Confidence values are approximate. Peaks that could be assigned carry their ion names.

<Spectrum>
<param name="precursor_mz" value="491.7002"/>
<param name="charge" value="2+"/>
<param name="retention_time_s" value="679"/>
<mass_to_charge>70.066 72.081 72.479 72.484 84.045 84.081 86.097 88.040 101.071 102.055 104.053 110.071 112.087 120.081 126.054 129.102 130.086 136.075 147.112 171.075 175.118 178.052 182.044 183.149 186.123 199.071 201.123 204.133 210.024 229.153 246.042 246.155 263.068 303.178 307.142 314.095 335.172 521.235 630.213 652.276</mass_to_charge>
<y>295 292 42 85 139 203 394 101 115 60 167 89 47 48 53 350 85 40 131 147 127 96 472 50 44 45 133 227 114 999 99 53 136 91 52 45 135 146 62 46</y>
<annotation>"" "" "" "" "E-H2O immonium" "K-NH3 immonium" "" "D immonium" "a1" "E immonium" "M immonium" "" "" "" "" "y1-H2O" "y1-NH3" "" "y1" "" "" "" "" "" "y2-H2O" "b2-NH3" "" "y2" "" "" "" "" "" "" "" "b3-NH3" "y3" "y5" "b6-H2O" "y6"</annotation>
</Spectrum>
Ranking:
* QSDMGEMGK | firm, 99%
PTMs: none
Elemental formula: C37H63N11O16S2
Precursor mass error: -3.8 ppm
Intensity explained: 35%
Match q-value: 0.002
Protein: Outer membrane lipoprotein-sorting protein (NITMOv2_1466, A0A0K2GAB4)
Species: Nitrospira moscoviensis
Measured neutral mass: 981.386 Da

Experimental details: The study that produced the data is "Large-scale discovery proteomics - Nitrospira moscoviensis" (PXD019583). The sample is from Nitrospira moscoviensis. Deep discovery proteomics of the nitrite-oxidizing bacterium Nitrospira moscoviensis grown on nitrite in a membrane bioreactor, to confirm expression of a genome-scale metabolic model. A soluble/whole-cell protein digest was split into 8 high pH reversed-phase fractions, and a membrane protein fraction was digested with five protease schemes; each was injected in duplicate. The digestion used trypsin. The peptides were measured on Q Exactive.